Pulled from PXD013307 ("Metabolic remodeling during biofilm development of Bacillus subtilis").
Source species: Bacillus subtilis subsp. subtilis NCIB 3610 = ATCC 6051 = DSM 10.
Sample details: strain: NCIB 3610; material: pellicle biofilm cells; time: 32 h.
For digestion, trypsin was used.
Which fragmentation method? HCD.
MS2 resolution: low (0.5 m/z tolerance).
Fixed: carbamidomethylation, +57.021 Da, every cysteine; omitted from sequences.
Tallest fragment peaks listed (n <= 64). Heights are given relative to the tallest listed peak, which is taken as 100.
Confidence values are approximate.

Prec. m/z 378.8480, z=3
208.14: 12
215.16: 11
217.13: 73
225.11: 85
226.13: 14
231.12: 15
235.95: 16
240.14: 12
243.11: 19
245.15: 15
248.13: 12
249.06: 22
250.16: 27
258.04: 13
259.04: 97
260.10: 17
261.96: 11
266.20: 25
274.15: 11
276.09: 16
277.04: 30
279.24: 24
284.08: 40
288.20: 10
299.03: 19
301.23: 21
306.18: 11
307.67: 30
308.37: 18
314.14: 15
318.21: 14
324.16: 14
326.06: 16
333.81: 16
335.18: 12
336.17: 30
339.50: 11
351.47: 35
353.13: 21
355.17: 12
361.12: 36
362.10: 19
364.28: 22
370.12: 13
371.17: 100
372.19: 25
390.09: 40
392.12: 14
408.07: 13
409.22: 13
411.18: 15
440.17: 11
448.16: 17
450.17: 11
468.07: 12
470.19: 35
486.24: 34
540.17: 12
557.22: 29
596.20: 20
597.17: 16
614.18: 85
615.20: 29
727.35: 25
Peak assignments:
284.08  y2 +HK
371.17  y3 +S
470.19  y4 +V
557.22  y5 +S
279.24  y5++
614.18  y6 +G
307.67  y6++
727.35  y7 +L
364.28  y7++
277.04  b2 +EM[Oxidation]
408.07  b3 +M
353.13  y3-H2O
259.04  b2-H2O
390.09  b3-H2O
249.06  a2
372.19  y3 13C
615.20  y6 13C
Proposed peptides:
1. EM[Oxidation]MLGSVSHK: 0.95
2. EMM[Oxidation]LGSVSHK: 0.05
Molecular formula: C46H79N13O16S2 | Theoretical neutral mass: 1133.5209 Da | Error: +1.1 ppm | Cleavages seen: 7 of 9 | Neutral mass: 1133.522 Da